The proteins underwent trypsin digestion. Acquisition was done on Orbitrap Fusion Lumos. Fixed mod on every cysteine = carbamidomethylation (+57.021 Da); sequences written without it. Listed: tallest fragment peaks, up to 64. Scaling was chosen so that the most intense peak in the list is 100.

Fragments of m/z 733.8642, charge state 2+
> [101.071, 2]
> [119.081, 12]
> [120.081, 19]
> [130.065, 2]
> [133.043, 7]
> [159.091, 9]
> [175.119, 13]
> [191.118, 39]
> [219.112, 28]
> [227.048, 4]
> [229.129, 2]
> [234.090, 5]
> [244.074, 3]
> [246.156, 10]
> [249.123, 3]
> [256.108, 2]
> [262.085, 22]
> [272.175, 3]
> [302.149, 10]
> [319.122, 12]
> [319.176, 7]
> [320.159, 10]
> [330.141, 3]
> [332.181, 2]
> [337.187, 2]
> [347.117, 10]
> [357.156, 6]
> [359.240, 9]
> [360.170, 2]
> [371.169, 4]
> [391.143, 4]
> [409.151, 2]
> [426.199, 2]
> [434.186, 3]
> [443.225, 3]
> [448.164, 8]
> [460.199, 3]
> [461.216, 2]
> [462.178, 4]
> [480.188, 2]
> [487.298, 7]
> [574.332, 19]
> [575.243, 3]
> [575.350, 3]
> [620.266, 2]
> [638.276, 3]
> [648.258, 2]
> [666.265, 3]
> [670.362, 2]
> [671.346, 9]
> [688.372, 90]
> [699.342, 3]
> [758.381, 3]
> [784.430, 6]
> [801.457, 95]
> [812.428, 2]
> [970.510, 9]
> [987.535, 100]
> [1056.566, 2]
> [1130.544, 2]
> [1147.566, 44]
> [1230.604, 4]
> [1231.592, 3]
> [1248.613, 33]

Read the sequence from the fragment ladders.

The precursor has m/z 733.8642 and charge 2+, which gives a neutral mass of 1465.714 Da.

Start at 19.018 (water plus a proton) and follow the y series from the C-terminus:
y1 175.119: +156.101 = R
y2 246.156: +71.037 = A
y3 359.240: +113.084 = L/I
y4 487.298: +128.058 = Q
y5 574.332: +87.034 = S
y6 688.372: +114.040 = N
y7 801.457: +113.085 = L/I
y8 987.535: +186.078 = W
y9 1147.566: +160.031 = C(+57.02)
y10 1248.613: +101.047 = T
Gap from the last y ion to MH+: 218.11 = tentatively A + F, order unknown

b-ion series, N-terminus onward, starting at 1.007 (a proton):
b2 219.112: +218.105 = tentatively A + F, order unknown
b3 320.159: +101.047 = T
b4 480.188: +160.029 = C(+57.02)
b5 666.265: +186.077 = W

Partial sequence: [218.105 Da]TCWLNSQLAR. Mass does not tell L from I, so L stands for either.

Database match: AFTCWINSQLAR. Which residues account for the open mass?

AF weighs 218.106, for the gap of 218.105.
Peptide mass: 1465.714 Da (calculated).

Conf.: very high, 99%
Ions assigned: imm Q at 101.07 | imm F at 120.08 | imm C(cam) at 133.04 | imm W at 159.09 | y1 at 175.12 | a2 at 191.12 | b2 at 219.11 | y2-NH3 at 229.13 | TC-CO internal at 234.09 | TC-H2O internal at 244.07 | y2 at 246.16 | FT internal at 249.12 | TC internal at 262.09 | b3-H2O at 302.15 | CW-CO internal at 319.12 | b3 at 320.16 | NSQ internal at 330.14 | CW internal at 347.12 | y3 at 359.24 | FTC-H2O internal at 391.14 | FTC internal at 409.15 | INSQ internal at 443.23 | TCW internal at 448.16 | CWI internal at 460.20 | b4-H2O at 462.18 | b4 at 480.19 | y4 at 487.30 | y5 at 574.33 | a5 at 638.28 | b5-H2O at 648.26 | b5 at 666.27 | y6-H2O at 670.36 | y6-NH3 at 671.35 | y6 at 688.37 | y7-NH3 at 784.43 | y7 at 801.46 | y8-NH3 at 970.51 | y8 at 987.54 | y9-NH3 at 1130.54 | y9 at 1147.57 | y10-H2O at 1230.60 | y10-NH3 at 1231.59 | y10 at 1248.61